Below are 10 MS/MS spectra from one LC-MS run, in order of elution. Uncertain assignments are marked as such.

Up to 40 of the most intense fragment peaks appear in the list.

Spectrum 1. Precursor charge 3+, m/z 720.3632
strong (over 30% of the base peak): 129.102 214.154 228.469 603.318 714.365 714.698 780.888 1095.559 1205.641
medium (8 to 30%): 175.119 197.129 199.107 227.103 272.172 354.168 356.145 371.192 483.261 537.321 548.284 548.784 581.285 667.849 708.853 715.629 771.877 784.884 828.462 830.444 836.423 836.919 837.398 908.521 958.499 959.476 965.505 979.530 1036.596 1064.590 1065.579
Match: QLEVEPEEPEAENKHKPR
Match confidence: very high, 99%
Other possibilities: none
Modified residues: none
Cleavages seen: 10 of 17
Source protein: Lon protease homolog, mitochondrial (LONP1, P36776)
Location: 219-236
Protein's organism: Homo sapiens
Observed mass: 2158.068 Da
Explained peaks: 780.888 (y13++), 714.698 (parent-NH3+++), 214.154 (a2), 603.318 (y10++), 714.365 (parent-H2O+++), 1205.641 (y10), 959.476 (y16++), 354.168 (b3-NH3), 356.145 (int(EPE)), 272.172 (y2), 537.321 (y4), 836.919 (y14-H2O++ iso1), 979.530 (y8), 667.849 (y11++), 371.192 (b3), 199.107 (int(EP-CO)), 227.103 (int(EP)), 836.423 (y14-H2O++), 908.521 (y7), 581.285 (b5-H2O), 771.877 (y13-H2O++), 175.119 (y1)

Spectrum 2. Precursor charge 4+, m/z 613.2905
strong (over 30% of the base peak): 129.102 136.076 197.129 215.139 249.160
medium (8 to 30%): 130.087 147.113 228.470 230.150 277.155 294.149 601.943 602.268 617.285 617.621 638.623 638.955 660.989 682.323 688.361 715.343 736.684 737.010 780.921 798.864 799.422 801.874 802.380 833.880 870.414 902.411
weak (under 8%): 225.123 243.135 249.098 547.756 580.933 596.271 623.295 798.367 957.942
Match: ELYIQHAKEDETRYHNEM[Oxidation]K
Match confidence: high, 90%
Other possibilities: none
Modified residues: oxidation on M18
Cleavages seen: 8 of 18
Source protein: Transcription factor A, mitochondrial (TFAM, Q00059)
Location: 198-216
Protein's organism: Homo sapiens
Observed mass: 2449.133 Da
Explained peaks: 136.076 (imm Y), 215.139 (a2), 129.102 (y1-H2O), 249.160 (int(LY-CO)), 682.323 (y16+++), 277.155 (int(LY)), 736.684 (y17+++), 902.411 (y14++), 147.113 (y1), 833.880 (y13++), 601.943 (y14+++), 294.149 (y2), 870.414 (y14-CH4SO++), 130.087 (y1-NH3), 230.150 (y2-CH4SO), 798.864 (y12++ iso1), 547.756 (y8++), 243.135 (b2), 798.367 (y12++), 225.123 (b2-H2O)

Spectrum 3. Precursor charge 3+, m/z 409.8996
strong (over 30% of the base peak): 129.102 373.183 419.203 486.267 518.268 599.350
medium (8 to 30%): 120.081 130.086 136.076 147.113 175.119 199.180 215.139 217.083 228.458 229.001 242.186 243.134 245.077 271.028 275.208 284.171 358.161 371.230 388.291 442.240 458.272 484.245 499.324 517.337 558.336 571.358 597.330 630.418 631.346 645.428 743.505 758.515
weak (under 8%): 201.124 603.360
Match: RFDVLLAEHK
Match confidence: very high, 99%
Other possibilities: none
Modified residues: none
Cleavages seen: 6 of 9
Source protein: Ataxin-7 (ATXN7, O15265)
Location: 381-390
Protein's organism: Homo sapiens
Observed mass: 1226.677 Da
Explained peaks: 129.102 (y1-H2O), 419.203 (b3), 518.268 (b4), 147.113 (y1), 631.346 (b5), 597.330 (y5), 130.086 (y1-NH3), 284.171 (y2), 120.081 (imm F), 484.245 (y4), 603.360 (a5)

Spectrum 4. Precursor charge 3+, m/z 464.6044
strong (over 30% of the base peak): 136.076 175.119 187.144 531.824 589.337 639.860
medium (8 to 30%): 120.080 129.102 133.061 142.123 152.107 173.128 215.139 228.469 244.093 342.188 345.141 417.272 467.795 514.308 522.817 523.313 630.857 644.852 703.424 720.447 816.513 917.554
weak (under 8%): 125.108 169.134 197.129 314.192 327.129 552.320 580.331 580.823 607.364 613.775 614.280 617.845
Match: LTDQTLIYLRR
Match confidence: very high, 99%
Other possibilities: none
Modified residues: none
Cleavages seen: 8 of 10
Source protein: Lysine-specific demethylase 2A (KDM2A, Q9Y2K7)
Location: 1107-1117
Protein's organism: Homo sapiens
Observed mass: 1390.791 Da
Explained peaks: 589.337 (y9++), 639.860 (y10++), 531.824 (y8++), 175.119 (y1), 187.144 (a2), 136.076 (imm Y), 523.313 (y8-NH3++), 703.424 (y5-NH3), 215.139 (b2), 467.795 (y7++), 244.093 (int(DQ)), 917.554 (y7-NH3), 630.857 (y10-H2O++), 816.513 (y6-NH3), 417.272 (y6++), 345.141 (int(TDQ)), 522.817 (y8-H2O++), 720.447 (y5), 607.364 (y4), 580.823 (y9-NH3++), 580.331 (y9-H2O++), 197.129 (b2-H2O), 314.192 (y2-NH3), 327.129 (int(TDQ-H2O))

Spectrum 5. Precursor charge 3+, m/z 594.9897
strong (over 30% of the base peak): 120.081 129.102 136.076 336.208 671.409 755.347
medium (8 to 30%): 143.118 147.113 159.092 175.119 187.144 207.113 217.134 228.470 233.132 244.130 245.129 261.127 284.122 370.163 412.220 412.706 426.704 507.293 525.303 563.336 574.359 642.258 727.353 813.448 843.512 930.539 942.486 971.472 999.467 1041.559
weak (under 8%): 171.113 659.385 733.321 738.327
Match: FNGHDALPFIPADKLK
Match confidence: high, 90%
Other possibilities: none
Modified residues: none
Cleavages seen: 7 of 15
Source protein: Histone-lysine N-methyltransferase NSD2 (NSD2, O96028)
Location: 65-80
Protein's organism: Homo sapiens
Observed mass: 1781.947 Da
Explained peaks: 671.409 (y6), 755.347 (b7), 129.102 (y1-H2O), 120.081 (imm F), 336.208 (y6++), 999.467 (b9), 412.220 (int(PADK)), 525.303 (int(PADKL)), 642.258 (b6), 245.129 (int(PF)), 426.704 (b8++), 217.134 (int(PF-CO)), 574.359 (y5), 284.122 (int(PAD)), 147.113 (y1), 727.353 (a7), 244.130 (int(DK)), 971.472 (a9), 738.327 (b7-NH3)

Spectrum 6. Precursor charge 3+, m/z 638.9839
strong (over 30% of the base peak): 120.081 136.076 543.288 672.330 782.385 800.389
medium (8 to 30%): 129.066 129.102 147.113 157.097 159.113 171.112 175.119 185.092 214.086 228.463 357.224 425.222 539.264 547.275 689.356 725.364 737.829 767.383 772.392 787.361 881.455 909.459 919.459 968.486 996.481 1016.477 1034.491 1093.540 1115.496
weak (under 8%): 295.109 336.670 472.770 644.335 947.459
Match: RSLGEEQFSVGSVNFMK
Match confidence: very high, 99%
Other possibilities: none
Modified residues: none
Cleavages seen: 11 of 16
Source protein: N-acetyltransferase ESCO2 (ESCO2, Q56NI9)
Location: 338-354
Protein's organism: Homo sapiens
Observed mass: 1913.930 Da
Explained peaks: 120.081 (imm F), 782.385 (y7), 800.389 (b7), 672.330 (b6), 543.288 (b5), 129.102 (y1-H2O), 968.486 (y9), 1016.477 (b9-H2O), 881.455 (y8), 157.097 (int(VG)), 147.113 (y1), 539.264 (y4), 919.459 (a8), 772.392 (a7), 725.364 (y6), 1034.491 (b9), 357.224 (b3), 171.112 (int(LG)), 425.222 (y3), 947.459 (b8), 336.670 (b6++), 644.335 (a6)

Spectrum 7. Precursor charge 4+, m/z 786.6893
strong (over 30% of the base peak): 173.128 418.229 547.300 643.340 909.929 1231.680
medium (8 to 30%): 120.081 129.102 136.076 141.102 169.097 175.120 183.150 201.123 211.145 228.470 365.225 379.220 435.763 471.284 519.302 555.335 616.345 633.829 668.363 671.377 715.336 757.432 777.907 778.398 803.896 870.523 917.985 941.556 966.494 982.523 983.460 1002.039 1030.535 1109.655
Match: TVPAVAAHPLIAPAYAQLQPHQLLPQPSSK
Match confidence: low, 60%
Other possibilities: none
Observed mass: 3142.728 Da
Explained peaks: 173.128 (a2), 418.229 (y4), 643.340 (y6), 1231.680 (y11), 547.300 (int(PAVAAH)), 201.123 (b2), 136.076 (imm Y), 1002.039 (y18++), 129.102 (y1-H2O), 668.363 (y18+++), 616.345 (y11++)

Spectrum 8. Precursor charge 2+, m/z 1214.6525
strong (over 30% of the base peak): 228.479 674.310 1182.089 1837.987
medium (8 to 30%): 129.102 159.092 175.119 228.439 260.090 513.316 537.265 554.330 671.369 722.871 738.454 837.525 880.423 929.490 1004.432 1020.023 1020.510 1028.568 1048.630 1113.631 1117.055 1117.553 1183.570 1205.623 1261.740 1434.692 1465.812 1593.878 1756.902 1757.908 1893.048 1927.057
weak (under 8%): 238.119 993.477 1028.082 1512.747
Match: SDGIKGLYQGFNVSVQGIIIYR with an M+1 precursor
Match confidence: high, 85%
Other possibilities: none
Modified residues: none
Cleavages seen: 9 of 21
Observed mass: 2427.290 Da (M+1 peak)
Explained peaks: 175.119 (y1), 1465.812 (y13), 1927.057 (y17), 260.090 (b3), 1048.630 (y9), 1205.623 (parent-NH3++), 1593.878 (y14), 1261.740 (y11), 671.369 (b7), 1028.082 (y18++)

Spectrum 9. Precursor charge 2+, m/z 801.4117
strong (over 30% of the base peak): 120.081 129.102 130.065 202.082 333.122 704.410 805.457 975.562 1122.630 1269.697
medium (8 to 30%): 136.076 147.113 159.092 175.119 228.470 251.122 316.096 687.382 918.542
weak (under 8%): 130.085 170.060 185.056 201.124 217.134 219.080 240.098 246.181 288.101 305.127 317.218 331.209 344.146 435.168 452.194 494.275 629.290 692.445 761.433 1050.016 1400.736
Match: SNMFFGLTPLYGVR
Match confidence: very high, 99%
Other possibilities: none
Modified residues: none
Cleavages seen: 10 of 13
Source protein: Histone-lysine N-methyltransferase 2A (KMT2A, Q03164)
Location: 2625-2638
Protein's organism: Homo sapiens
Observed mass: 1600.809 Da
Explained peaks: 202.082 (b2), 975.562 (y9), 1122.630 (y10), 704.410 (y6), 120.081 (imm F), 333.122 (b3), 805.457 (y7), 1269.697 (y11), 175.119 (y1), 918.542 (y8), 136.076 (imm Y), 687.382 (y6-NH3), 316.096 (b3-NH3), 1400.736 (y12), 185.056 (b2-NH3), 305.127 (a3), 494.275 (y4), 331.209 (y3)

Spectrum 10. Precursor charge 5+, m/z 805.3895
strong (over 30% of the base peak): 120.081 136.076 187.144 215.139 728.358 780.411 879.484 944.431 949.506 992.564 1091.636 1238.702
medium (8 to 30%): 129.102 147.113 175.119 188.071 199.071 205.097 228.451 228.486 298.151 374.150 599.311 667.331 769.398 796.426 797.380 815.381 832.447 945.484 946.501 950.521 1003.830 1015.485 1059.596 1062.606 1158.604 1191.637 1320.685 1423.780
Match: RVDVEESEASSSVSISHSASATGNVCIEEIDVDGKFIR
Match confidence: high, 90%
Other possibilities: none
Modified residues: none
Cleavages seen: 11 of 37
Source protein: Lamin-B1 (LMNB1, P20700)
Location: 418-455
Protein's organism: Homo sapiens
Observed mass: 4021.911 Da
Explained peaks: 944.431 (b8), 949.506 (y8), 728.358 (b6), 120.081 (b2-NH3++), 797.380 (b7-H2O), 945.484 (y27+++), 815.381 (b7), 599.311 (b5), 1320.685 (y11), 1015.485 (b9), 1191.637 (y10), 175.119 (y1), 374.150 (int(GNVC)), 1062.606 (y9)

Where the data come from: Species sampled: Homo sapiens. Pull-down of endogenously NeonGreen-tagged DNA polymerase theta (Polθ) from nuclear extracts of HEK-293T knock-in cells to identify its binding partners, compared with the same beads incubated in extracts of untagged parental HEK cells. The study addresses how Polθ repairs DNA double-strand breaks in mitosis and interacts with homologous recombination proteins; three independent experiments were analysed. Conditions of this sample: strain: HEK-293T; material: nuclear extract; extract: mNeonGreen-Trap immunoprecipitation. enzyme=trypsin. These are HCD spectra acquired on Orbitrap Exploris 480.